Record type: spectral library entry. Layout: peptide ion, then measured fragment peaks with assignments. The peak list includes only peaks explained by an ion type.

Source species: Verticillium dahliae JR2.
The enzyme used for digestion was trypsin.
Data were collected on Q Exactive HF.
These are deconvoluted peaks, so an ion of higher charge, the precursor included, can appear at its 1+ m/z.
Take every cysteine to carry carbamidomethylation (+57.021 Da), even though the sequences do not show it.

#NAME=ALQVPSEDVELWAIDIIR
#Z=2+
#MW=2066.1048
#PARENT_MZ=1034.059
n|质荷比|相对强度|归属
1|157.134|78|a2
2|175.119|23|y1
3|185.129|110|b2
4|200.140|39|internal-QV-CO
5|228.135|24|internal-QV
6|242.150|19|internal-LQ
7|285.191|17|a3
8|313.187|368|b3
9|384.259|17|y3-NH3
10|401.288|58|y3
11|412.254|38|b4
12|429.162|35|internal-PSED
13|516.314|32|y4
14|528.230|21|internal-PSEDV
15|629.402|16|y5
16|657.269|17|internal-PSEDVE
17|700.435|73|y6
18|886.511|98|y7
19|999.601|63|y8
20|1128.635|85|y9
21|1227.715|58|y10
22|1342.737|53|y11
23|1655.861|999|y14
24|1754.935|42|y15
END
Confidence: 0.99